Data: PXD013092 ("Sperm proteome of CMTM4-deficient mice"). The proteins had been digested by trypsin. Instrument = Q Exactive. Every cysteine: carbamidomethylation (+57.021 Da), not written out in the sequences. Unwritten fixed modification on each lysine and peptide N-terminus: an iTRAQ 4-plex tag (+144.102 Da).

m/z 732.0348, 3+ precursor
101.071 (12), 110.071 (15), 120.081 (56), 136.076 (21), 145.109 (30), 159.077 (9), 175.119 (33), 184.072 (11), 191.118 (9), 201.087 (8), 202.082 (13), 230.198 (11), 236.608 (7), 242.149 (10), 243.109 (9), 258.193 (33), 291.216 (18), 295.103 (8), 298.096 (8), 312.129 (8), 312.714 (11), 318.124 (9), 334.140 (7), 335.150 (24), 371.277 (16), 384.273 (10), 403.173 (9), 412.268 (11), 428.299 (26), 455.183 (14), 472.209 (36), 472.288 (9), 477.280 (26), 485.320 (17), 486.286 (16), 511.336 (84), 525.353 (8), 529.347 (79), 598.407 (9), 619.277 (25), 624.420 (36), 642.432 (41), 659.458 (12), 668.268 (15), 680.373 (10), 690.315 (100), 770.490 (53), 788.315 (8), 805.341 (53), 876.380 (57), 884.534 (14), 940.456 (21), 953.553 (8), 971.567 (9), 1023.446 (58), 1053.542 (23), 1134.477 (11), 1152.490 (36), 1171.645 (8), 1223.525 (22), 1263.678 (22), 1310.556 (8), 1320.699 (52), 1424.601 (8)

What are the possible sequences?
IIGTLQNSAEFADAFHCR
Estimated confidence: very high, 99%
Could also be: none close

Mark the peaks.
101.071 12 imm Q
110.071 15 imm H
120.081 56 imm F
136.076 21 none
145.109 30 whole tag
159.077 9 int GT
175.119 33 y_1
184.072 11 int NS-H2O
191.118 9 none
201.087 8 int AE
202.082 13 int NS
230.198 11 a_1
236.608 7 y_3++
242.149 10 int LQ
243.109 9 int QN
258.193 33 b_1
291.216 18 none
295.103 8 none
298.096 8 int HC
312.129 8 none
312.714 11 none
318.124 9 y_2-NH3
334.140 7 int FAD
335.150 24 y_2
371.277 16 b_2
384.273 10 none
403.173 9 y_6++
412.268 11 none
428.299 26 b_3
455.183 14 y_3-NH3
472.209 36 y_3
472.288 9 none
477.280 26 none
485.320 17 none
486.286 16 none
511.336 84 b_4-H2O
525.353 8 none
529.347 79 b_4
598.407 9 none
619.277 25 y_4
624.420 36 b_5-H2O
642.432 41 b_5
659.458 12 none
668.268 15 none
680.373 10 none
690.315 100 y_5
770.490 53 b_6
788.315 8 y_6-NH3
805.341 53 y_6
876.380 57 y_7
884.534 14 b_7
940.456 21 none
953.553 8 b_8-H2O
971.567 9 b_8
1023.446 58 y_8
1053.542 23 none
1134.477 11 y_9-H2O
1152.490 36 y_9
1171.645 8 b_10
1223.525 22 y_10
1263.678 22 none
1310.556 8 y_11
1320.699 52 none
1424.601 8 y_12

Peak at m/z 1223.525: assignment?
It is y_10 at m/z 1223.525: the last 10 residues (AEFADAFHCR), charge 1+.

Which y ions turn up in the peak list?
y1, y2, y3, y4, y5, y6, y7, y8, y9, y10, y11 and y12.

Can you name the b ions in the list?
b1, b2, b3, b4, b5, b6, b7, b8 and b10.

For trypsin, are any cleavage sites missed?
The peptide contains none.